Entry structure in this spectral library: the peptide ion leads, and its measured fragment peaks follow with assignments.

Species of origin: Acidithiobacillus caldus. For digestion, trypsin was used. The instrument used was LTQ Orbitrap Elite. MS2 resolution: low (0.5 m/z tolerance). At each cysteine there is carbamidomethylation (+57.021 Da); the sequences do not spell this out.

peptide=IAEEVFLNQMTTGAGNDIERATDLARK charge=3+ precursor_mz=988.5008
m/z:429.23; ab:0.068
m/z:443.24; ab:0.084; assignment:b4
m/z:487.42; ab:0.191; assignment:y4
m/z:514.27; ab:0.057; assignment:a5
m/z:542.33; ab:0.102; assignment:b5
m/z:586.93; ab:0.077; assignment:y10(2+)
m/z:644.43; ab:0.076; assignment:y11(2+)
m/z:689.46; ab:0.168; assignment:b6 or b12(2+)
m/z:690.42; ab:0.090
m/z:701.46; ab:0.054; assignment:y12(2+)
m/z:729.97; ab:0.054; assignment:y13(2+)
m/z:730.53; ab:0.105
m/z:749.36; ab:0.047
m/z:794.01; ab:0.263; assignment:y15(2+)
m/z:794.54; ab:0.094
m/z:826.52; ab:0.089
m/z:831.08; ab:0.049
m/z:844.56; ab:0.248; assignment:y16(2+)
m/z:845.03; ab:0.091
m/z:845.52; ab:0.073
m/z:884.50; ab:0.115; assignment:y24(3+)
m/z:895.07; ab:0.378; assignment:y17(2+)
m/z:895.64; ab:0.133
m/z:927.58; ab:0.190
m/z:936.27; ab:0.131
m/z:951.25; ab:0.120
m/z:960.58; ab:0.356; assignment:y18(2+)
m/z:961.13; ab:0.320
m/z:961.64; ab:0.181
m/z:970.64; ab:0.113
m/z:974.64; ab:0.189
m/z:1016.07; ab:0.078
m/z:1017.14; ab:0.092
m/z:1024.64; ab:0.120; assignment:y19(2+)
m/z:1025.14; ab:0.121
m/z:1073.08; ab:0.162
m/z:1073.68; ab:0.164
m/z:1074.65; ab:0.090
m/z:1081.65; ab:0.872; assignment:y20(2+)
m/z:1082.12; ab:1.000
m/z:1082.65; ab:0.478
m/z:1129.62; ab:0.113
m/z:1138.19; ab:0.590; assignment:y21(2+)
m/z:1138.68; ab:0.802
m/z:1139.19; ab:0.469
m/z:1147.63; ab:0.137; assignment:a10
m/z:1148.15; ab:0.072
m/z:1203.22; ab:0.180
m/z:1203.73; ab:0.169
m/z:1211.70; ab:0.853; assignment:y22(2+)
m/z:1212.22; ab:0.916
m/z:1212.70; ab:0.828
m/z:1261.27; ab:0.289; assignment:y23(2+)
m/z:1261.75; ab:0.567
m/z:1262.29; ab:0.275
m/z:1262.81; ab:0.097
m/z:1303.65; ab:0.067
m/z:1325.70; ab:0.186; assignment:y24(2+)
m/z:1326.26; ab:0.158
m/z:1390.14; ab:0.044; assignment:y25(2+)
m/z:1390.74; ab:0.171
m/z:1391.31; ab:0.057
m/z:1409.23; ab:0.068; assignment:b26(2+)
m/z:1426.30; ab:0.046
Confidence in the match: high

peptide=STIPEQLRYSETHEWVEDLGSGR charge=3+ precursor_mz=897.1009
m/z:376.19; ab:0.058; assignment:y4
m/z:416.20; ab:0.051
m/z:489.31; ab:0.355; assignment:y5
m/z:490.24; ab:0.056; assignment:y5+i
m/z:602.36; ab:0.069
m/z:603.39; ab:0.051
m/z:604.34; ab:0.103; assignment:y6
m/z:617.31; ab:0.056
m/z:621.33; ab:0.086
m/z:685.81; ab:0.120
m/z:693.38; ab:0.089
m/z:693.79; ab:0.090; assignment:y12(2+)
m/z:730.41; ab:0.183
m/z:732.42; ab:0.134
m/z:733.40; ab:0.325; assignment:y7
m/z:734.37; ab:0.115; assignment:y7+i
m/z:777.46; ab:0.134
m/z:796.76; ab:0.637; assignment:y20(3+)
m/z:797.09; ab:0.554
m/z:797.43; ab:0.368
m/z:832.49; ab:0.281; assignment:y8
m/z:836.46; ab:0.401; assignment:b14(2+)
m/z:836.96; ab:0.327
m/z:875.85; ab:0.195
m/z:879.41; ab:0.230
m/z:887.46; ab:0.234
m/z:887.95; ab:0.299
m/z:888.43; ab:0.268
m/z:929.50; ab:0.143; assignment:b15(2+)
m/z:929.97; ab:0.220
m/z:945.56; ab:0.094
m/z:950.48; ab:0.105
m/z:978.96; ab:0.094; assignment:b16(2+)
m/z:979.54; ab:0.252
m/z:980.06; ab:0.092
m/z:1018.53; ab:0.596; assignment:y9
m/z:1019.54; ab:0.281; assignment:y9+i
m/z:1043.56; ab:0.125; assignment:b17(2+)
m/z:1044.01; ab:0.100
m/z:1063.59; ab:0.088
m/z:1101.06; ab:0.265; assignment:b18(2+)
m/z:1101.51; ab:0.197
m/z:1102.03; ab:0.128
m/z:1130.08; ab:0.093
m/z:1130.62; ab:0.119; assignment:y10-NH3
m/z:1147.58; ab:0.393; assignment:y10
m/z:1148.59; ab:0.188; assignment:y10+i
m/z:1157.59; ab:0.182; assignment:b19(2+) or b10-H2O
m/z:1186.04; ab:0.113; assignment:b20(2+) or y20-NH3(2+)
m/z:1186.64; ab:0.121
m/z:1194.56; ab:0.782; assignment:y20(2+)
m/z:1195.07; ab:1.000
m/z:1195.57; ab:0.679
m/z:1247.59; ab:0.085
m/z:1249.48; ab:0.063
m/z:1251.54; ab:0.052; assignment:y21(2+)
m/z:1258.18; ab:0.053; assignment:b22(2+)
m/z:1271.54; ab:0.068
m/z:1304.66; ab:0.185; assignment:b11
m/z:1305.72; ab:0.115; assignment:b11+i
m/z:1346.72; ab:0.053
m/z:1450.65; ab:0.096
m/z:1451.66; ab:0.108
m/z:1550.69; ab:0.073
Confidence in the match: high